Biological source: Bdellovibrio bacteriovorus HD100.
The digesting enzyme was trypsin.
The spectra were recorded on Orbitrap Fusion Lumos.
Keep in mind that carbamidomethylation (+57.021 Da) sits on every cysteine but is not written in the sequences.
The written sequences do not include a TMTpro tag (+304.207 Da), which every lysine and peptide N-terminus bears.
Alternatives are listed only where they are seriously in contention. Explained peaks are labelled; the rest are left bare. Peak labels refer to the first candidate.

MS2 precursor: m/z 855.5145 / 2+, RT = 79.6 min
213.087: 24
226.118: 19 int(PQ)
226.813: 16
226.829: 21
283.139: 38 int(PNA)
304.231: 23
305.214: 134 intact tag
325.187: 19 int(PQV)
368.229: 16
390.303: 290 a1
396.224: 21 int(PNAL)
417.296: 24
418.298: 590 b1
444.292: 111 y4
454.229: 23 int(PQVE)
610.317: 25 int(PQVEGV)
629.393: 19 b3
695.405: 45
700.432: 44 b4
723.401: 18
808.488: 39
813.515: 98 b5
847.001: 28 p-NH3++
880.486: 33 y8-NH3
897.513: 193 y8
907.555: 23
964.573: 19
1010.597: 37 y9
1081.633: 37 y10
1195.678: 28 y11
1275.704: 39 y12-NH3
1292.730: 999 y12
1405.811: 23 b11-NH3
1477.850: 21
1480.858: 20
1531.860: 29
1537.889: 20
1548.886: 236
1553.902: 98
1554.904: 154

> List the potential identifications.
IPNALPQVEGVIR, very high

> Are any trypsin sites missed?
The peptide contains none.

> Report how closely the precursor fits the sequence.
The expected m/z is 855.5153, making the error -0.9 ppm.

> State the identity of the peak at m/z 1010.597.
m/z 1010.597 is assigned as y9, that is, the last 9 residues (LPQVEGVIR), charge 1+.